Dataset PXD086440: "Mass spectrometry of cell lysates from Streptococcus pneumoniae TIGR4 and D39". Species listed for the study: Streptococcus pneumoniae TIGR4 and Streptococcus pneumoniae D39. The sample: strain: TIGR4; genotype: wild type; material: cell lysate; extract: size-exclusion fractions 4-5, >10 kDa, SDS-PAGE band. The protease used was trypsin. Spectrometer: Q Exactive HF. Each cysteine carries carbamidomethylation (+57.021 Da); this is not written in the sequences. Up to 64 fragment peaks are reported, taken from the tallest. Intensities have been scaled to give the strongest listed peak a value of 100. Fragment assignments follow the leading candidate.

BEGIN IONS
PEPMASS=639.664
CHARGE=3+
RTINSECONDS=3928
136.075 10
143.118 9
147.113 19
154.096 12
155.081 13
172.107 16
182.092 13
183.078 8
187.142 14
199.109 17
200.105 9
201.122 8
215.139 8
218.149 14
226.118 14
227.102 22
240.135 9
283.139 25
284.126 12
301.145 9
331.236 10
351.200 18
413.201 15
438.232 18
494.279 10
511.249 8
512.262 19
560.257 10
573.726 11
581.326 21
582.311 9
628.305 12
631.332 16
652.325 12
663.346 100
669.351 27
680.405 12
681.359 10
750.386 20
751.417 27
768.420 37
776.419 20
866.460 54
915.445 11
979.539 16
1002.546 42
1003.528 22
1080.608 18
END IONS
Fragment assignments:
147.113 y1+ +K
438.232 y4+ +GSF
663.346 y6+ +PQ
776.419 y7+ +I
681.359 y12++
669.351 b6+
768.420 b7+ +V
915.445 b8+ +M[+15.9949]
240.135 b2-NH3+
226.118 b4-H2O++
652.325 b6-NH3+
283.139 PQG internal
413.201 PDSL internal
ID: KQPDSLVM[+15.9949]PEIPQGSFK (confident)
Modifications: oxidation on M8
Backbone bonds with an ion: 8 of 16
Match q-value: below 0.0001
Protein match: Capsular polysaccharide biosynthesis protein Cps4K (cps4K, A0A0H2UNG2)
Precursor neutral mass: 1915.970 Da
Residues whose order the peaks leave open: K1-S5, P9-E10, P12-Q13, G14-F16